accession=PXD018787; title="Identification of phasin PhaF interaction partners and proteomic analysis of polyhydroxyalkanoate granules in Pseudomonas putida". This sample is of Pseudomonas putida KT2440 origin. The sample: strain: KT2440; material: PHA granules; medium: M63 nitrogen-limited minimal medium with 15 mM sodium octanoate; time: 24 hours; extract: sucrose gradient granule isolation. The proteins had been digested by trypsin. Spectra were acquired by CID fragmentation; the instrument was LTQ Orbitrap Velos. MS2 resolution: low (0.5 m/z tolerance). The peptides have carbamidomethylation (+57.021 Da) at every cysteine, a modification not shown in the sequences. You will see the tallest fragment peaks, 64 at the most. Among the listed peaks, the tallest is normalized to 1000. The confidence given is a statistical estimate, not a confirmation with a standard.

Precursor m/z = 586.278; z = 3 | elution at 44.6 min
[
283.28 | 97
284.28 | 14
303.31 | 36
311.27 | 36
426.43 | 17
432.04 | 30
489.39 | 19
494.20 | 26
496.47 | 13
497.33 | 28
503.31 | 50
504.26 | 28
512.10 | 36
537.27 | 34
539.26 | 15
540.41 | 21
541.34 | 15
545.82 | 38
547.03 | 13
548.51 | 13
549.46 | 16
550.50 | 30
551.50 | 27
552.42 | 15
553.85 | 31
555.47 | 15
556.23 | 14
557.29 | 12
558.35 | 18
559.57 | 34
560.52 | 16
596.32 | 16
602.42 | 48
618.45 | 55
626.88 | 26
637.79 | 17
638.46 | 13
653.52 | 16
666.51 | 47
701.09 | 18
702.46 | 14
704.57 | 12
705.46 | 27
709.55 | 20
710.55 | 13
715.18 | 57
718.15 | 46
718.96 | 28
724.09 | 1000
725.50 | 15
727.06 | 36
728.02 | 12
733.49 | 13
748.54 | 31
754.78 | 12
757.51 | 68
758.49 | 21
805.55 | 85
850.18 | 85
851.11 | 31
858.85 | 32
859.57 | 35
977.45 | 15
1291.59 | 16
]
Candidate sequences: {"FYN(+0.98)GALIDEHGAAAVAH": 0.98}
Intensity explained: 50%; Cleavages seen: 6 of 16; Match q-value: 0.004; Protein's organism: Pseudomonas putida; Measured neutral mass: 1755.812 Da; Stretches of unproven order: G4-A5, I7-D8, E9-H17
Peak labels:
m/z 283.28: a2
m/z 311.27: b2
m/z 432.04: y9 2+
m/z 545.82: y11 2+
m/z 602.42: y12 2+
m/z 666.51: y14 2+
m/z 724.09: y15 2+
m/z 805.55: y16 2+